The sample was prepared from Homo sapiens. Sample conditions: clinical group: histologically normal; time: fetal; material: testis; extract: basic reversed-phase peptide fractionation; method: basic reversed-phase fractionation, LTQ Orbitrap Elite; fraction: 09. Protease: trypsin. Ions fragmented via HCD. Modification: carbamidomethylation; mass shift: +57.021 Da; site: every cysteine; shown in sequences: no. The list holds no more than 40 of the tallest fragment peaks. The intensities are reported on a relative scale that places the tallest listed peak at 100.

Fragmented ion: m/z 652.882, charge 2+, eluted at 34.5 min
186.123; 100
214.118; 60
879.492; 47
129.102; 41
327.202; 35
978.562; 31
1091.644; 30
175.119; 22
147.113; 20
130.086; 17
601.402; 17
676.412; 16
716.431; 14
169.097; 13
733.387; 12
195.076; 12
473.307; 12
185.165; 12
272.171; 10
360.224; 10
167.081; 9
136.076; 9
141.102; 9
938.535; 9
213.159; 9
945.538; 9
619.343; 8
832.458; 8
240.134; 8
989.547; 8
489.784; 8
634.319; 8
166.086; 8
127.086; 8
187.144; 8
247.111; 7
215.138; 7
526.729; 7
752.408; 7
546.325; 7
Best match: NVLVYDKLNVK (confidence 99%)
Modifications: none | Matched intensity: 71% | Protein match: Tyrosine-protein kinase transmembrane receptor ROR2 (ROR2, Q01974) | Location: 620-630 | Precursor neutral mass: 1303.749 Da | Residues whose order the peaks leave open: N1-V2, N9-V10
Matched peaks:
186.123; 100 <a2>
214.118; 60 <b2>
879.492; 47 <y7>
129.102; 41 <y1-H2O>
327.202; 35 <b3>
978.562; 31 <y8>
1091.644; 30 <y9>
175.119; 22 <?>
147.113; 20 <y1>
130.086; 17 <y1-NH3>
601.402; 17 <y5>
676.412; 16 <?>
716.431; 14 <y6>
169.097; 13 <?>
733.387; 12 <?>
195.076; 12 <?>
473.307; 12 <y4>
185.165; 12 <internal-VL-CO>
272.171; 10 <?>
360.224; 10 <y3>
167.081; 9 <?>
136.076; 9 <immonium Y>
141.102; 9 <?>
938.535; 9 <?>
213.159; 9 <internal-VL>
945.538; 9 <b8>
619.343; 8 <?>
832.458; 8 <b7>
240.134; 8 <?>
989.547; 8 <?>
489.784; 8 <y8++>
634.319; 8 <?>
166.086; 8 <?>
127.086; 8 <?>
187.144; 8 <?>
247.111; 7 <?>
215.138; 7 <?>
526.729; 7 <?>
752.408; 7 <?>
546.325; 7 <y9++>